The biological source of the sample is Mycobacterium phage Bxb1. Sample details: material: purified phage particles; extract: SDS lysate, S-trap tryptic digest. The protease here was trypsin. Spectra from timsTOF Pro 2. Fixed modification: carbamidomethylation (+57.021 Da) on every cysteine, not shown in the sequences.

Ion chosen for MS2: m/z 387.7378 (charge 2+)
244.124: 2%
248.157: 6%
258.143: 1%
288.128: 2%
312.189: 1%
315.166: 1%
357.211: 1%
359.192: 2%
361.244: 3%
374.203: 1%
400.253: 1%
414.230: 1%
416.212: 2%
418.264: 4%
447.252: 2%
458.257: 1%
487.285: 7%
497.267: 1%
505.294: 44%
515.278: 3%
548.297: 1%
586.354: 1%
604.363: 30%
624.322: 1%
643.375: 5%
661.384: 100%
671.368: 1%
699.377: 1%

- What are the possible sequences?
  {"LGVSGLTK": 0.99}

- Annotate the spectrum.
  248.157 y2; 258.143 internal SGL; 357.211 b4; 359.192 internal SGLT; 361.244 y3; 400.253 y4-H2O; 414.230 b5; 418.264 y4; 487.285 y5-H2O; 505.294 y5; 586.354 y6-H2O; 604.363 y6; 643.375 y7-H2O; 661.384 y7

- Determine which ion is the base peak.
  The peak at m/z 661.384 is the ion y7, which here means the last 7 residues (GVSGLTK), charge 1+.

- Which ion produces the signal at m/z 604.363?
  m/z 604.363 is due to y6, that is, the last 6 residues (VSGLTK), charge 1+.